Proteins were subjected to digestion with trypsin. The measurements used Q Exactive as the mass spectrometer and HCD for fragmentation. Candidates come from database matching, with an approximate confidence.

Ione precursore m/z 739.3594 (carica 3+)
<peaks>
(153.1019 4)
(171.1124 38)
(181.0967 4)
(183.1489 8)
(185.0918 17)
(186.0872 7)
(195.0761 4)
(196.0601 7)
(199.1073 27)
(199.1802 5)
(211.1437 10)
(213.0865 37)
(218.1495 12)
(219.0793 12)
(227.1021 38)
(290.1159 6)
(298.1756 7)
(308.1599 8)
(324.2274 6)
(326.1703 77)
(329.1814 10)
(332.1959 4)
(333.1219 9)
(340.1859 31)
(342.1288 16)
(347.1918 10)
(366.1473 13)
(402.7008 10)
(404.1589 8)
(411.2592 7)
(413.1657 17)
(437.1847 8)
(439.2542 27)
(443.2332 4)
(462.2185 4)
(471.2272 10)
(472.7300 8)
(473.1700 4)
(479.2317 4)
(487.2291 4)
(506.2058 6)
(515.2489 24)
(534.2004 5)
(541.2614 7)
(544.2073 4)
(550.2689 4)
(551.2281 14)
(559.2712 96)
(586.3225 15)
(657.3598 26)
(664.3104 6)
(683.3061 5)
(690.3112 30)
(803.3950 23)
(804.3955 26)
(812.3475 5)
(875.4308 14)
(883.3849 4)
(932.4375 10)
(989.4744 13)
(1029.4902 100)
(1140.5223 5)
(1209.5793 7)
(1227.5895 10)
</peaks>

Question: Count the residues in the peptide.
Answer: 20 residues in total.

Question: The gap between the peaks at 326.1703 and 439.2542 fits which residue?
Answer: The step is 113.0839; leucine or isoleucine (L/I) has residue mass 113.0841 and matches it.

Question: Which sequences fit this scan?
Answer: DPIIFAM(+15.99)ANPTPEIMPDEAK
ID confidence: 99%
Other candidates: none

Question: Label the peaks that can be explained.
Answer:
m/z 171.1124: int. PT-CO
m/z 181.0967: int. PT-H2O
m/z 183.1489: int. PI-CO
m/z 185.0918: a2
m/z 186.0872: int. AN
m/z 195.0761: b2-H2O
m/z 199.1073: int. PT
m/z 211.1437: int. PI
m/z 213.0865: b2
m/z 218.1495: y2
m/z 219.0793: int. AM(+15.99)
m/z 227.1021: int. PE
m/z 290.1159: int. AM(+15.99)A
m/z 298.1756: a3
m/z 308.1599: b3-H2O
m/z 324.2274: int. PII
m/z 326.1703: b3
m/z 329.1814: y3-H2O
m/z 332.1959: int. IFA
m/z 333.1219: int. M(+15.99)AN
m/z 340.1859: int. PEI
m/z 342.1288: int. PDE
m/z 347.1918: y3
m/z 366.1473: int. FAM(+15.99)
m/z 404.1589: int. AM(+15.99)AN
m/z 411.2592: a4
m/z 413.1657: int. PDEA
m/z 437.1847: int. FAM(+15.99)A
m/z 439.2542: b4
m/z 462.2185: y4
m/z 471.2272: int. PEIM
m/z 473.1700: int. MPDE
m/z 479.2317: int. IFAM(+15.99)
m/z 515.2489: y9++
m/z 541.2614: y5-H2O
m/z 559.2712: y5
m/z 586.3225: b5
m/z 657.3598: b6
m/z 683.3061: int. PEIMPD
m/z 690.3112: y6
m/z 803.3950: y7
m/z 804.3955: b7
m/z 875.4308: b8
m/z 932.4375: y8
m/z 989.4744: b9
m/z 1029.4902: y9
m/z 1209.5793: y11-H2O
m/z 1227.5895: y11

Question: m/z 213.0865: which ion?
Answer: Peak at m/z 213.0865, assigned b2: the first 2 residues (DP), charge 1+.

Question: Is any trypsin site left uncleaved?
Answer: No.

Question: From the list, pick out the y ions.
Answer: y2, y3, y4, y5, y6, y7, y8, y9 and y11.